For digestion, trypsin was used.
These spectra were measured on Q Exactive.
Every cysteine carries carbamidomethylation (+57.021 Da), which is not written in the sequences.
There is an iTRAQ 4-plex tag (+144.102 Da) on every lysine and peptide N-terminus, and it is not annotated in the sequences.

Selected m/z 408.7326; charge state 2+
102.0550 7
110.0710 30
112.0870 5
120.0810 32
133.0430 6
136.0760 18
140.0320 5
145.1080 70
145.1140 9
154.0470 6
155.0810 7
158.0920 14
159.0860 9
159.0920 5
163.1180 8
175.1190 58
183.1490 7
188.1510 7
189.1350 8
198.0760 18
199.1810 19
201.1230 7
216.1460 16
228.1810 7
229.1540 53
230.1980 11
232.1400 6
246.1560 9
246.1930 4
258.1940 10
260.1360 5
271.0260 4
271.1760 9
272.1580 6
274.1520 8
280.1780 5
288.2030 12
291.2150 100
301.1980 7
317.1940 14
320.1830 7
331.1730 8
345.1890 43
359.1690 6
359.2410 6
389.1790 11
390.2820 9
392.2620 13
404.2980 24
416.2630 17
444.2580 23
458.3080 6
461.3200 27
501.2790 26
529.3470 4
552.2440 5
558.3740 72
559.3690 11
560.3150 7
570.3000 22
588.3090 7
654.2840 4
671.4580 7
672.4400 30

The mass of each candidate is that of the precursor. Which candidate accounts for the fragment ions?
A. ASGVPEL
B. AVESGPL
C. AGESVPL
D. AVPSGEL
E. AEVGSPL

It's E: AEVGSPL. Count the b and y ions that match: 1 for A, 4 for B, 3 for C, 1 for D and 6 for E.

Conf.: 95%
What each peak is: {"y2": 229.1540, "b1": 216.1460, "b2": 345.1890, "b3": 444.2580, "b4": 501.2790, "b5": 588.3090, "b5-H2O": 570.3000, "a1": 188.1510, "a2": 317.1940, "a3": 416.2630, "a5": 560.3150, "immonium E": 102.0550, "cleaved tag": 145.1080}